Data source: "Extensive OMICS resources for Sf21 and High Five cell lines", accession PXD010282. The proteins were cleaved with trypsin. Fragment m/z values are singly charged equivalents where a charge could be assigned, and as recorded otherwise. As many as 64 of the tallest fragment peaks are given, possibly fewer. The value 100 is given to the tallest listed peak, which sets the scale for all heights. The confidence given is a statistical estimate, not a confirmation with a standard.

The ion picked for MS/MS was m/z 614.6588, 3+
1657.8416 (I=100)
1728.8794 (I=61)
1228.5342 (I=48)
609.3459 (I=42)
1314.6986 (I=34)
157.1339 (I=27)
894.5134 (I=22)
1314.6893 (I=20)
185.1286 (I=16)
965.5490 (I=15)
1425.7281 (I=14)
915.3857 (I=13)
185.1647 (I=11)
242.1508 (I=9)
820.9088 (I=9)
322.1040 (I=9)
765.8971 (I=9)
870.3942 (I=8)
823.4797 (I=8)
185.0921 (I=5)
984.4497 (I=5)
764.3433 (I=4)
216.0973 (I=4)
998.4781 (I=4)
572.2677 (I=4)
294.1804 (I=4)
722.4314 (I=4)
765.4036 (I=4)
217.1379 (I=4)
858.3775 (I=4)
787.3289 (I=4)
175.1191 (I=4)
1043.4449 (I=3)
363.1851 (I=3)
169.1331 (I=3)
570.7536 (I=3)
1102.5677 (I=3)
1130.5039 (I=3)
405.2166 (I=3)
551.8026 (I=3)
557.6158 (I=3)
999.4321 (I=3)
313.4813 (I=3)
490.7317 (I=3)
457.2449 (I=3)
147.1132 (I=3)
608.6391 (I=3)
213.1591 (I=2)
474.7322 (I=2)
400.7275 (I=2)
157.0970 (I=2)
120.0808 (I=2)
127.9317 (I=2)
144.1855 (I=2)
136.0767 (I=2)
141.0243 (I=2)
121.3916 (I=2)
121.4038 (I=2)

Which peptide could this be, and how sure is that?
LAGASQPDHAATLPLSHR
Certainty: 99%
Also possible: none in contention

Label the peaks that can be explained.
1657.8416 [y16]; 1728.8794 [y17]; 609.3459 [y5]; 157.1339 [a2]; 894.5134 [y8]; 1314.6893 [y12]; 185.1286 [b2]; 965.5490 [y9]; 242.1508 [b3]; 820.9088 [y16-NH3^2]; 765.8971 [b16^2]; 823.4797 [y7]; 216.0973 [int SQ]; 722.4314 [y6]; 765.4036 [y14^2]; 175.1191 [y1]; 551.8026 [y10^2]; 474.7322 [b10^2]

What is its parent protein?
Integrator complex subunit 7 (LOC113499914, A0A7E5W6S5, Trichoplusia ni), residues 822 to 839.

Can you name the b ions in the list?
b2, b3, b10 and b16.